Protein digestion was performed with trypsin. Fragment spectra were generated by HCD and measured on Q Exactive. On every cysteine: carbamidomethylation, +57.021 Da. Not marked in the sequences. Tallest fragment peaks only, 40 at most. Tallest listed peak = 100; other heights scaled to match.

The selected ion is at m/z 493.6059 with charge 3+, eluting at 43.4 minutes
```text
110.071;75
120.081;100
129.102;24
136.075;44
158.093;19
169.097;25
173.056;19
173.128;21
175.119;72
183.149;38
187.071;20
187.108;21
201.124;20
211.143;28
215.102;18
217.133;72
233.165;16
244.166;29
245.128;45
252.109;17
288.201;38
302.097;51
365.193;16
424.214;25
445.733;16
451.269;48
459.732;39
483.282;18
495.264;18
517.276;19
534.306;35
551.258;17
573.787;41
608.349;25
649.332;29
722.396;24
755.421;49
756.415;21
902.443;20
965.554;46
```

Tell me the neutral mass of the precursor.
From (m/z − 1.00728) × 3 we get 1477.796 Da.

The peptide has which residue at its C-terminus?
K = lysine.

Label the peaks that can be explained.
244.17 = y2 +PK, 495.26 = y4 +NH, 608.35 = y5 +L, 755.42 = y6 +F, 965.55 = y8 +PL, 483.28 = y8(2+), 215.10 = b2 +VD, 129.10 = y1-H2O, 187.11 = a2, 302.10 = internal DGE, 365.19 = internal LNH, 722.40 = internal PLFLNH, 110.07 = immonium H, 120.08 = immonium F

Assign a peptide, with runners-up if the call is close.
{"VDGELPLFLNHPK": "99%"}

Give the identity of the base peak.
The identity of the m/z 120.081 peak is immonium F: the immonium ion of phenylalanine.

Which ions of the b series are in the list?
b2.

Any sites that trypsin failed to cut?
Zero.